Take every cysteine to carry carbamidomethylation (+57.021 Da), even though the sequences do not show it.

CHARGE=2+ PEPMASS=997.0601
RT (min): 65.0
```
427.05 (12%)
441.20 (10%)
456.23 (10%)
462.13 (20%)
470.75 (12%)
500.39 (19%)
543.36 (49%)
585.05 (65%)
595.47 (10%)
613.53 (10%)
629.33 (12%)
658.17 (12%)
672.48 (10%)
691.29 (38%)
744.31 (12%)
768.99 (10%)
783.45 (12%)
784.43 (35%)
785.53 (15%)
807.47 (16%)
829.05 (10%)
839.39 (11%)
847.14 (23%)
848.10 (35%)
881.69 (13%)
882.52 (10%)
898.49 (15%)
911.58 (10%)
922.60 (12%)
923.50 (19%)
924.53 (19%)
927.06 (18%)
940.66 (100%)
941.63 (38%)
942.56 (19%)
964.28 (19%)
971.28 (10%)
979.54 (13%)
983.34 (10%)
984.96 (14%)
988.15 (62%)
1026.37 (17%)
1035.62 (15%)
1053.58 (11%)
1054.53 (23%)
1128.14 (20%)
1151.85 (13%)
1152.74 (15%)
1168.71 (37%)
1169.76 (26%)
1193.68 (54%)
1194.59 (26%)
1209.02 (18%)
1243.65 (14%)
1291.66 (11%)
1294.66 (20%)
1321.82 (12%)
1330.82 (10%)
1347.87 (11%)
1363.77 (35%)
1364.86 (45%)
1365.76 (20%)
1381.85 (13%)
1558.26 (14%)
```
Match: LGESLLPDIDQLRPISAR (confidence 0.90)
Formula: C87H149N25O28 | Calculated mass: 1992.1004 Da | Neutral mass: 1992.106 Da
Ion assignments: {"y_8": 940.66, "y_10^2": 585.05, "precursor-H2O^2": 988.15, "y_5": 543.36, "y_12^2": 691.29, "y_8+i": 941.63, "y_10": 1168.71, "y_12-NH3": 1363.77, "y_10+i": 1169.76, "b_12": 1294.66, "b_5": 500.39, "y_8-NH3": 923.50, "b_8-H2O": 807.47, "b_10-H2O": 1035.62, "y_8-H2O": 922.60, "b_10": 1053.58, "b_6-H2O": 595.47, "b_6": 613.53}

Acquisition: The sample originates from Cutibacterium granulosum DSM 20700. The digestion used trypsin. Which instrument and fragmentation? Orbitrap Fusion Lumos and CID. Fragment tolerance: 0.5 m/z.